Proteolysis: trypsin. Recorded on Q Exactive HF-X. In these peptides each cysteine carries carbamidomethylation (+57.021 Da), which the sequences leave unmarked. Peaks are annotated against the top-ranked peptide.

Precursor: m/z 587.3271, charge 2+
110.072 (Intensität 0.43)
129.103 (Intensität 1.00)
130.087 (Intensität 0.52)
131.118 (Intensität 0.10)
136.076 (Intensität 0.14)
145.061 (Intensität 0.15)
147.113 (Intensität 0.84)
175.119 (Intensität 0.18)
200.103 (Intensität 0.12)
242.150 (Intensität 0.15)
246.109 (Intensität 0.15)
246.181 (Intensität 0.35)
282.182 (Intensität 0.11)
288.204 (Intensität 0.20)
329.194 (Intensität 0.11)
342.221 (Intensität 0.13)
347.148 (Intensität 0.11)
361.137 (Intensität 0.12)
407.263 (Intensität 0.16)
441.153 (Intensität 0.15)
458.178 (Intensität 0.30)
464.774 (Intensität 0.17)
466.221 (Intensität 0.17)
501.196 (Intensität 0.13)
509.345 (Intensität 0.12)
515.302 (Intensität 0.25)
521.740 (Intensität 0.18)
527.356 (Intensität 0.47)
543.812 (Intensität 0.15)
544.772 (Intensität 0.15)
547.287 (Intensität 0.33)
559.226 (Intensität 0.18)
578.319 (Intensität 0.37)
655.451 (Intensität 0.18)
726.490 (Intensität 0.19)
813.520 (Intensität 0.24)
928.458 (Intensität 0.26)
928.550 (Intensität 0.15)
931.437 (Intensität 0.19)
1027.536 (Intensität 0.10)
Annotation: 129.103 -> y(1)-H2O; 130.087 -> y(1)-NH3; 145.061 -> b(2); 147.113 -> y(1); 246.109 -> b(3); 246.181 -> y(2); 282.182 -> int. PLA; 361.137 -> b(4); 407.263 -> y(8)++; 464.774 -> y(9)++; 501.196 -> b(6)-H2O; 515.302 -> y(10)++; 527.356 -> y(5); 543.812 -> y(11)++; 578.319 -> precursor-H2O++; 655.451 -> y(6); 726.490 -> y(7); 813.520 -> y(8); 928.550 -> y(9); 1027.536 -> b(11)
Peptide: SGTDSAKPLAVK
Reliability: 0.99
Formula: C50H88N14O18
Calculated monoisotopic mass: 1172.6401 Da
Precursor mass error: -0.4 ppm
Intensity explained: 61%
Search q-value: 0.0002
Measured neutral mass: 1172.640 Da